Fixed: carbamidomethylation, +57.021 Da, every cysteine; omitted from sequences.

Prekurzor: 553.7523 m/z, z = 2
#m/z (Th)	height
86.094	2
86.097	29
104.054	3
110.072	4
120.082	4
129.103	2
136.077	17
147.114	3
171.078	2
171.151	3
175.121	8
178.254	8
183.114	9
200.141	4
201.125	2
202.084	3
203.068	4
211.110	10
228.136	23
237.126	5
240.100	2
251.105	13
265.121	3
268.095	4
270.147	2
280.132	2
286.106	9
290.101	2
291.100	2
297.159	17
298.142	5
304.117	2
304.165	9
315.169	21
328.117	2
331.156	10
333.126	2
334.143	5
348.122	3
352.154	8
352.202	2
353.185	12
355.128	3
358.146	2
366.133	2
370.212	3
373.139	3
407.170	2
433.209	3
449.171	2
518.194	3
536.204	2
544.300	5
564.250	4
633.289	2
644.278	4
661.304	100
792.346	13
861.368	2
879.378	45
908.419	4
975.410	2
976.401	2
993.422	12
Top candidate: LNSMPMEER [secure, 99%]
Formula: C44H75N13O16S2; Share of listed intensity explained: 66%; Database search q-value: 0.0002; Taxon: Homo sapiens; Precursor neutral mass: 1105.490 Da; Stretches of unproven order: none
Fragment matches:
* 175.121 = y1
* 304.165 = y2
* 433.209 = y3
* 564.250 = y4
* 661.304 = y5
* 331.156 = y5++
* 792.346 = y6
* 879.378 = y7
* 993.422 = y8
* 228.136 = b2
* 315.169 = b3
* 644.278 = y5-NH3
* 861.368 = y7-H2O
* 975.410 = y8-H2O
* 976.401 = y8-NH3
* 211.110 = b2-NH3
* 297.159 = b3-H2O
* 298.142 = b3-NH3
* 200.141 = a2
* 202.084 = int NS
* 333.126 = int NSM
* 358.146 = int PME
* 86.097 = Imm-L/I
* 104.054 = Imm-M

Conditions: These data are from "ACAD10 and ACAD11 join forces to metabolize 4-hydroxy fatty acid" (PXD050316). The sample was taken from Homo sapiens. Recorded for this sample: material: cell lysate affinity pull-down; extract: anti-HA pull-down. Protease for the digest: trypsin. Acquisition details: instrument Orbitrap Fusion Lumos, fragmentation HCD.